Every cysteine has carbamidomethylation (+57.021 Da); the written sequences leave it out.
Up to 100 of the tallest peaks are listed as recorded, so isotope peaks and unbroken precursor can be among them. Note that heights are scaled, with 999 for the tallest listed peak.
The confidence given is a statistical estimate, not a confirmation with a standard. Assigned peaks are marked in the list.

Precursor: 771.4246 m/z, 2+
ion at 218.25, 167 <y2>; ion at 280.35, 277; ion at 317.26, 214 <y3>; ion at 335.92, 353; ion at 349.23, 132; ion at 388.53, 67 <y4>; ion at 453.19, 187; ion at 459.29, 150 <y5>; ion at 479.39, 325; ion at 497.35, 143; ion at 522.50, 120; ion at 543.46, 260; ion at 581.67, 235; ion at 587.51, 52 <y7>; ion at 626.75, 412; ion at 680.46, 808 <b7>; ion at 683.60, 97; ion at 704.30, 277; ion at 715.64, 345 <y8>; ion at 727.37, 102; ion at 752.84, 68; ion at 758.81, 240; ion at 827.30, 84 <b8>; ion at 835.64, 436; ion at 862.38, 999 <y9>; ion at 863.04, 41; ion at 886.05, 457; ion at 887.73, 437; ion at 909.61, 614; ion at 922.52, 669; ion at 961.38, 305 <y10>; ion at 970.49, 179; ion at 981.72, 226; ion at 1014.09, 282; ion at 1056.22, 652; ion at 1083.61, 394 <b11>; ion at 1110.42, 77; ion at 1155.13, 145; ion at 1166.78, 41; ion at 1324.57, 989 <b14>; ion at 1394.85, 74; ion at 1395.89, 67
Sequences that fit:
1. (pyro)-QAIVDAVFQGAAAVAK, probability 99%
Molecular formula: C70H112N18O21
Calculated monoisotopic mass: 1540.8249 Da
Error: +6.3 ppm
Explained intensity: 37%
Bond coverage: 8 of 15
Observed mass: 1540.835 Da
Order taken from the database: Q1-A6, G10-A11, A15-K16

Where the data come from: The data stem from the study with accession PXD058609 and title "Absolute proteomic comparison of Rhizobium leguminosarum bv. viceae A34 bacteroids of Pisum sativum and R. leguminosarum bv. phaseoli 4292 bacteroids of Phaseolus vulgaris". Sample details: material: root nodule bacteroids. The digestion used trypsin. MS2 spectra: CID, acquired on LTQ Orbitrap. Fragment m/z values are accurate only to about 0.5.